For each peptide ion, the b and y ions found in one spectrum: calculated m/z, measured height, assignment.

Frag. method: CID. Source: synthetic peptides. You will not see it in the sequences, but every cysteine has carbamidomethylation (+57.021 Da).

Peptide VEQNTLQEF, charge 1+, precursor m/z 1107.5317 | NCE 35
357.177,3 = b3
423.187,5 = y3
471.220,3 = b4
536.271,5 = y4
572.267,11 = b5
637.319,5 = y5
685.352,46 = b6
751.362,10 = y6
813.410,41 = b7
879.421,21 = y7
942.453,100 = b8
1008.463,1 = y8

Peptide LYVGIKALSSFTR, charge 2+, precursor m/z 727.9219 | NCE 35
277.155,12 = b2
355.695,2 = y6++
376.223,4 = b3
423.235,4 = y3
433.245,16 = b4
455.261,9 = y8++
473.292,2 = b9++
510.267,12 = y4
511.803,5 = y9++
540.314,12 = y10++
546.329,23 = b5
589.848,64 = y11++
590.342,27 = b11++
597.299,36 = y5
640.866,2 = b12++
671.380,25 = y12++
674.424,4 = b6
710.383,57 = y6
745.461,12 = b7
781.420,100 = y7
858.545,12 = b8
909.515,100 = y8
945.577,5 = b9
1022.599,14 = y9
1032.609,2 = b10
1079.621,43 = y10
1178.689,16 = y11
1179.677,9 = b11
1280.725,2 = b12

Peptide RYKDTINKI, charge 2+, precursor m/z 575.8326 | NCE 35
260.197,5 = y2
374.240,5 = y3
389.216,3 = b6++
446.238,5 = b7++
448.267,6 = b3
487.324,4 = y4
497.782,6 = y8++
510.285,100 = b8++
563.294,34 = b4
588.372,18 = y5
664.341,2 = b5
703.398,2 = y6
777.425,19 = b6
891.468,26 = b7

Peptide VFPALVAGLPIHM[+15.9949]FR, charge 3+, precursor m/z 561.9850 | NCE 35
247.144,7 = b2
493.766,3 = y8++
528.318,2 = b5
529.284,3 = y9++
578.818,2 = y10++
635.360,2 = y11++
670.879,1 = y12++
698.424,2 = b7
719.366,100 = y5

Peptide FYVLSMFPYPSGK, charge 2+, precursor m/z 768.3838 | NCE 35
291.166,2 = y3
311.139,25 = b2
388.219,48 = y4
398.205,2 = y7++
410.207,30 = b3
507.242,1 = y9++
523.292,14 = b4
551.282,6 = y5
610.324,31 = b5
613.318,7 = y11++
648.335,93 = y6
694.850,5 = y12++
741.364,38 = b6
795.404,100 = y7
888.432,34 = b7
926.444,41 = y8
985.485,4 = b8
1013.476,84 = y9
1126.560,42 = y10
1148.548,40 = b9
1225.629,22 = y11
1245.601,3 = b10
1332.633,6 = b11
1388.692,2 = y12
1389.655,3 = b12

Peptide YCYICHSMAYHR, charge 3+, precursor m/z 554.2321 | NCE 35
324.101,10 = b2
449.173,1 = b6++
451.208,2 = y7++
475.241,2 = y3
487.165,2 = b3
492.689,2 = b7++
531.224,9 = y8++
546.278,4 = y4
587.766,8 = y9++
669.298,100 = y10++
677.319,2 = y5
743.789,2 = b11++
749.313,20 = y11++
764.351,3 = y6
901.410,1 = y7

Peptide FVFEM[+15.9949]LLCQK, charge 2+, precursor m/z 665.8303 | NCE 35
247.144,14 = b2
275.171,8 = y2
394.213,12 = b3
404.706,4 = y6++
435.202,100 = y3
469.228,2 = y7++
523.255,8 = b4
542.762,76 = y8++
548.286,39 = y4
592.296,14 = y9++
661.370,2 = y5
783.375,43 = b6
808.406,31 = y6
896.459,87 = b7
937.448,29 = y7
1056.489,24 = b8
1084.517,77 = y8
1183.585,8 = y9
1184.548,23 = b9

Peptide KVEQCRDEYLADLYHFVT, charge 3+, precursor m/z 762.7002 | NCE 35
366.202,2 = y3
458.719,5 = b7++
503.261,5 = y4
604.772,5 = b9++
661.314,14 = b10++
666.325,2 = y5
696.832,7 = b11++
779.409,7 = y6
810.888,11 = b13++
892.420,100 = b14++
894.436,7 = y7
916.431,2 = b7
960.949,68 = b15++
965.473,9 = y8
1029.965,14 = y16++
1034.483,18 = b16++
1079.499,18 = y17++
1084.017,16 = b17++

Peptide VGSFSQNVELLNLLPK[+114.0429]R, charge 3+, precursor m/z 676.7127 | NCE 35
244.129,1 = b3
257.658,4 = y3++
314.200,3 = y4++
370.742,1 = y5++
391.198,1 = b4
417.257,1 = y2
427.764,4 = y6++
484.306,2 = y7++
514.310,100 = y3
540.848,2 = y8++
605.369,4 = y9++
606.288,2 = b6
627.394,47 = y4
654.904,2 = y10++
711.925,4 = y11++
720.331,1 = b7
740.478,12 = y5
775.954,3 = y12++
819.400,25 = b8
854.521,16 = y6
893.005,4 = y14++
927.510,2 = b16++
936.521,9 = y15++
948.442,7 = b9
965.031,10 = y16++
967.605,2 = y7
1061.526,13 = b10
1174.610,3 = b11
1288.653,5 = b12
1401.737,3 = b13